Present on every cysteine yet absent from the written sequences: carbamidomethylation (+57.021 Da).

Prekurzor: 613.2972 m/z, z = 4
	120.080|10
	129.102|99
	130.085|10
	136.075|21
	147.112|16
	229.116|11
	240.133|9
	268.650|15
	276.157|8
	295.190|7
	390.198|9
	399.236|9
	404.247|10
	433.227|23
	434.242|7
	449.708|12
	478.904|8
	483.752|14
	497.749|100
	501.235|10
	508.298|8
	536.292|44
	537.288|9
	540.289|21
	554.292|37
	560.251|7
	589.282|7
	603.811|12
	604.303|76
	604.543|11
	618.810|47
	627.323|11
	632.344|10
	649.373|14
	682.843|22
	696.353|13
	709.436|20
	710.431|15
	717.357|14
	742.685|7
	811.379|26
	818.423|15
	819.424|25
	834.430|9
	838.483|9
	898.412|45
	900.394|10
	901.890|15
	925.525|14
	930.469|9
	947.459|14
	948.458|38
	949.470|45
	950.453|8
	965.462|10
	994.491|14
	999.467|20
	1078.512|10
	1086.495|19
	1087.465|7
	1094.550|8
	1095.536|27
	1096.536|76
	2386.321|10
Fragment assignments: 497.75 -> b8^2, 129.10 -> y1-H2O, 618.81 -> b10^2, 898.41 -> y7, 536.29 -> b4, 554.29 -> b9^2, 811.38 -> y6, 433.23 -> b7^2, 682.84 -> b11^2, 136.08 -> immonium Y, 999.47 -> y8, 1086.50 -> y9, 147.11 -> y1, 268.65 -> b4^2, 994.49 -> b8, 717.36 -> b12-H2O^2, 649.37 -> b5, 696.35 -> y5, 449.71 -> y7^2, 130.09 -> y1-NH3, 632.34 -> b5-NH3, 404.25 -> y3, 399.24 -> b3, 508.30 -> a4, 276.16 -> y2
Likeliest peptide: RIEHITDEIEQSTSDYEKEK
Confidence: 99%
Modifications: none; Calculated monoisotopic mass: 2449.1609 Da; Mass error: -0.5 ppm; Bond coverage: 15 of 19; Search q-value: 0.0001; Order not fixed by the main ion series: R1-E3, T6-D7, Y16-E17

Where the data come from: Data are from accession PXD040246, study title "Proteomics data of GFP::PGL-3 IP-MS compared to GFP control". The sample comes from Caenorhabditis elegans. Immunoprecipitation-mass spectrometry was used to identify protein components of PGL granules in heat-stressed Caenorhabditis elegans embryos. GFP::PGL-3 was pulled down with GFP-Trap beads from extracts of embryos grown at 26 °C and compared with a GFP-only control pull-down. The enzyme used for digestion was trypsin. Spectra were recorded on Orbitrap Exploris 480 using HCD fragmentation.